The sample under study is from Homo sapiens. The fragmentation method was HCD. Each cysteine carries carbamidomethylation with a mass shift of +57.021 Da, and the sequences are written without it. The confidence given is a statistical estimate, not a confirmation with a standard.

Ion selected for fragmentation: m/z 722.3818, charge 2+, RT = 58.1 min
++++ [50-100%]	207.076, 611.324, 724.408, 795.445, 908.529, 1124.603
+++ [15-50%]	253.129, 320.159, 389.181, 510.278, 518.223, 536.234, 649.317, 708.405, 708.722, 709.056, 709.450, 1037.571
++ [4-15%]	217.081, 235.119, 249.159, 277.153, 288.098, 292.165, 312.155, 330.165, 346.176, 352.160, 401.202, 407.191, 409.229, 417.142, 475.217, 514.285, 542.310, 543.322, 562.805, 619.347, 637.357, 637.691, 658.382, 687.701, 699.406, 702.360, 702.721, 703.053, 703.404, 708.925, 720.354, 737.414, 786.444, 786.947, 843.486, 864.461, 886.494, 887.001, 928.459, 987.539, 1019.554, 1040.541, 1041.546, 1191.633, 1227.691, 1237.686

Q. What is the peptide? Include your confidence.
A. [Carbamyl]-YISELAITTRPH
Probability correct: 0.99

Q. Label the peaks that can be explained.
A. y7 at 795.445, y5 at 611.324, y6 at 724.408, y10 at 1124.603, b1 at 207.076, y8 at 908.529, b2 at 320.159, b4-H2O at 518.223, b5 at 649.317, b3-H2O at 389.181, b4 at 536.234, y9 at 1037.571, y4 at 510.278, y2 at 253.129, int(ISE) at 330.165, b6 at 720.354, b3 at 407.191, b10 at 1191.633, y2-H2O at 235.119, int(ISE-H2O) at 312.155, y11 at 1237.686, int(SELA) at 401.202, int(SE) at 217.081, y3 at 409.229, y10++ at 562.805, y11++ at 619.347, y9-H2O at 1019.554, a2 at 292.165

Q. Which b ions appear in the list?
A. b1, b2, b3, b4, b5, b6 and b10.

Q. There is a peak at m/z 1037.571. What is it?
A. What appears at m/z 1037.571 is y9, namely the last 9 residues (ELAITTRPH), charge 1+.

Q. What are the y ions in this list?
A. y2, y3, y4, y5, y6, y7, y8, y9, y10 and y11.